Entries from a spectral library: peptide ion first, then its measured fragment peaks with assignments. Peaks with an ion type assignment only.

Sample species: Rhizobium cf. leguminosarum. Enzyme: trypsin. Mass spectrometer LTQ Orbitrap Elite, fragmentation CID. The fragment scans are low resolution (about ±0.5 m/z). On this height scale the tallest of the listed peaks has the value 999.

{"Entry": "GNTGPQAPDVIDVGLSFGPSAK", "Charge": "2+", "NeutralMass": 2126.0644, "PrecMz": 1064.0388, "mass": [459.2,538.2,608.2,609.2,626.3,693.4,863.4,864.5,899.5,920.4,927.9,962.5,963.4,978.9,1033.5,1034.5,1050.5,1077.5,1078.5,1165.5,1166.6,1190.6,1191.6,1246.6,1264.6,1289.7,1417.6,1434.7,1435.7,1501.9,1502.9,1572.7,1573.8], "y": [44,43,124,221,37,84,184,47,172,43,118,125,34,92,58,33,38,138,50,76,33,144,79,54,65,85,45,37,32,999,595,162,79], "label": ["y5","b6-NH3","b7-H2O","b7-NH3","b7","y7","y9","y9 isotope","y18++","b10-NH3","y19++","y10","y10 isotope","y20++","b11-NH3","b11-NH3 isotope","b11","y11","y11 isotope","b12","b12 isotope","y12","y12 isotope","b13-H2O","b13","y13","b15-NH3","b15","b15 isotope","y15","y15 isotope","y16","y16 isotope"]}
How sure: 99%